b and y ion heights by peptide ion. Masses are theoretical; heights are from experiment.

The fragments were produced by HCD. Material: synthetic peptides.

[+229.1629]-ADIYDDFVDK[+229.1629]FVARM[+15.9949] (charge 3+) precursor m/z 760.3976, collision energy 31
416.234/43 "b2"
498.797/100 "y6^2+"
529.318/14 "b3"
679.379/86 "y9^2+"
736.892/57 "y10^2+"
807.409/57 "b5"
820.932/14 "b10^2+"
894.466/14 "b11^2+"
922.436/57 "b6"
932.479/14 "y13^2+"
944.001/14 "b12^2+"
979.519/14 "b13^2+"
1283.599/14 "b9"

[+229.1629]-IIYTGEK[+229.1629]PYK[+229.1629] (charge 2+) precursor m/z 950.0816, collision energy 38
343.254/100 "b1"
376.276/35 "y1"
456.338/58 "b2"
539.339/5 "y2"
590.361/7 "y6^2+"
619.402/28 "b3"
632.389/7 "b7^2+"
636.392/83 "y3"
640.884/6 "y7^2+"
680.916/2 "b8^2+"
720.449/13 "b4"
722.416/9 "y8^2+"
762.447/2 "b9^2+"
777.471/9 "b5"
778.958/9 "y9^2+"
906.513/22 "b6"
993.650/21 "y4"
1122.692/4 "y5"
1179.714/16 "y6"
1263.771/16 "b7"
1280.761/17 "y7"
1443.825/19 "y8"
1556.909/11 "y9"

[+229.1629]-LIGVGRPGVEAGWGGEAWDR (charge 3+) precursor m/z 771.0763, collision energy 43
175.119/100 "y1"
290.146/8 "y2"
343.254/55 "b1"
413.279/7 "b6^2+"
456.338/23 "b2"
476.225/4 "y3"
513.360/35 "b3"
539.850/2 "b9^2+"
547.262/25 "y4"
604.372/8 "b10^2+"
612.428/20 "b4"
639.890/2 "b11^2+"
668.401/10 "b12^2+"
669.450/9 "b5"
676.305/2 "y5"
733.326/4 "y6"
743.839/2 "y14^2+"
761.441/2 "b13^2+"
789.951/4 "b14^2+"
790.348/14 "y7"
818.462/8 "b15^2+"
825.551/2 "b6"
882.983/9 "b16^2+"
918.502/1 "b17^2+"
928.445/3 "y18^2+"
976.427/5 "y8"
984.987/4 "y19^2+"
1033.449/10 "y9"
1069.055/2 "b19^2+"
1104.486/14 "y10"
1233.528/8 "y11"
1332.597/2 "y12"
1335.795/2 "b12"
1389.618/4 "y13"
1486.671/12 "y14"

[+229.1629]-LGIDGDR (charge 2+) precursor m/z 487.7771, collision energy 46
175.119/100 "y1"
290.146/2 "y2"
343.254/17 "b1"
347.167/70 "y3"
400.276/40 "b2"
462.194/4 "y4"
513.360/14 "b3"
575.278/2 "y5"
628.387/17 "b4"
632.300/8 "y6"
685.408/4 "b5"

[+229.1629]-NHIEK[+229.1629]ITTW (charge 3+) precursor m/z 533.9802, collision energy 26
205.097/36 "y1"
241.140/13 "b2^2+"
297.682/17 "b3^2+"
306.145/52 "y2"
344.213/5 "b1"
362.203/23 "b4^2+"
407.193/7 "y3"
481.272/69 "b2"
520.277/5 "y4"
540.832/67 "b5^2+"
560.334/4 "y7^2+"
594.356/5 "b3"
597.374/100 "b6^2+"
647.898/99 "b7^2+"
698.422/54 "b8^2+"
723.399/5 "b4"
877.534/19 "y5"
1006.577/33 "y6"
1119.661/3 "y7"

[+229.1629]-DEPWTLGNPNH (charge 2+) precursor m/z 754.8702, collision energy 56
156.077/82 "y1"
270.120/7 "y2"
345.197/100 "b1"
367.172/5 "y3"
474.240/51 "b2"
571.292/22 "b3"
757.372/6 "b4"
858.419/2 "b5"

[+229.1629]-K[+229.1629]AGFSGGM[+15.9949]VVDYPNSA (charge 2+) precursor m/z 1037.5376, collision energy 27
291.130/3 "y3"
388.183/83 "y4"
551.246/24 "y5"
587.428/5 "b1"
605.836/7 "b8^2+"
655.371/14 "b9^2+"
658.465/2 "b2"
666.273/2 "y6"
704.905/22 "b10^2+"
762.418/100 "b11^2+"
765.341/2 "y7"
843.950/62 "b12^2+"
862.555/3 "b4"
864.410/1 "y8"
892.476/3 "b13^2+"
949.498/8 "b14^2+"
993.014/8 "b15^2+"
1063.630/1 "b7"
1210.665/2 "b8"
1309.734/4 "b9"
1408.802/7 "b10"
1523.829/9 "b11"
1686.893/10 "b12"

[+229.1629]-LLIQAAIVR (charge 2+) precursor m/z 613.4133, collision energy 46
175.119/94 "y1"
274.187/15 "y2"
329.206/1 "y6^2+"
343.254/100 "b1"
387.271/6 "y3"
442.290/1 "y8^2+"
456.338/97 "b2"
529.346/12 "y5"
569.422/75 "b3"
657.404/12 "y6"
697.481/73 "b4"
768.518/53 "b5"
770.488/16 "y7"
839.555/28 "b6"
883.572/21 "y8"
952.639/2 "b7"

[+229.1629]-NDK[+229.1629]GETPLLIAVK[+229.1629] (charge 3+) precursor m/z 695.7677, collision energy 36
344.213/3 "b1"
376.276/53 "y1"
408.753/3 "b3^2+"
437.263/2 "b4^2+"
459.240/16 "b2"
475.344/41 "y2"
491.847/2 "y7^2+"
501.785/36 "b5^2+"
546.381/77 "y3"
552.308/52 "b6^2+"
600.835/7 "b7^2+"
657.377/100 "b8^2+"
659.465/55 "y4"
713.919/95 "b9^2+"
770.461/38 "b10^2+"
772.549/28 "y5"
805.980/24 "b11^2+"
814.032/10 "y11^2+"
855.514/6 "b12^2+"
885.633/8 "y6"
982.686/21 "y7"
1002.562/8 "b5"
1083.734/5 "y8"
1103.610/13 "b6"
1313.747/3 "b8"
1426.831/6 "b9"

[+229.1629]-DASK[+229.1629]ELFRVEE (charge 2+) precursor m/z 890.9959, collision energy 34
148.060/4 "y1"
345.197/100 "b1"
416.234/15 "b2"
495.287/29 "b5^2+"
503.266/12 "b3"
532.273/12 "y4"
551.829/13 "b6^2+"
625.363/19 "b7^2+"
679.341/10 "y5"
703.414/39 "b8^2+"
718.901/93 "y10^2+"
752.948/8 "b9^2+"
792.425/30 "y6"
817.469/31 "b10^2+"
921.468/10 "y7"
989.567/21 "b5"
1365.758/6 "y9"
1436.795/25 "y10"

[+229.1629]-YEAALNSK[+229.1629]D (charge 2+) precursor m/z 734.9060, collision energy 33
393.234/54 "b1"
491.303/17 "y2"
522.276/85 "b2"
578.335/46 "y3"
593.313/48 "b3"
664.350/61 "b4"
668.387/100 "b8^2+"
692.378/47 "y4"
777.434/40 "b5"
805.462/40 "y5"
876.499/35 "y6"
891.477/24 "b6"
947.536/52 "y7"
978.509/7 "b7"
1076.578/36 "y8"

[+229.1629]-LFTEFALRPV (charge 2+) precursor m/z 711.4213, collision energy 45
215.139/96 "y2"
343.254/78 "b1"
371.240/12 "y3"
484.324/6 "y4"
490.323/42 "b2"
555.361/8 "y5"
591.370/26 "b3"
604.355/8 "b8^2+"
720.413/100 "b4"
831.472/7 "y7"
867.481/52 "b5"
932.520/10 "y8"
938.518/32 "b6"
1051.603/7 "b7"
1079.588/15 "y9"

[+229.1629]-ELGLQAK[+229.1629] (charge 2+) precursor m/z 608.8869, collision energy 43
359.213/100 "b1"
376.276/44 "y1"
447.313/35 "y2"
472.297/28 "b2"
529.318/57 "b3"
575.371/21 "y3"
642.402/26 "b4"
688.456/5 "y4"
745.477/17 "y5"
770.461/21 "b5"
841.498/6 "b6"
858.561/12 "y6"

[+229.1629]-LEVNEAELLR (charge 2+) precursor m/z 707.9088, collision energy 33
175.119/100 "y1"
288.203/7 "y2"
343.254/51 "b1"
401.287/54 "y3"
472.297/55 "b2"
530.330/4 "y4"
571.365/21 "b3"
601.367/43 "y5"
685.408/23 "b4"
730.409/6 "y6"
814.451/33 "b5"
844.452/15 "y7"
885.488/15 "b6"
943.521/23 "y8"
1014.531/48 "b7"
1072.563/29 "y9"
1127.615/23 "b8"
1240.699/11 "b9"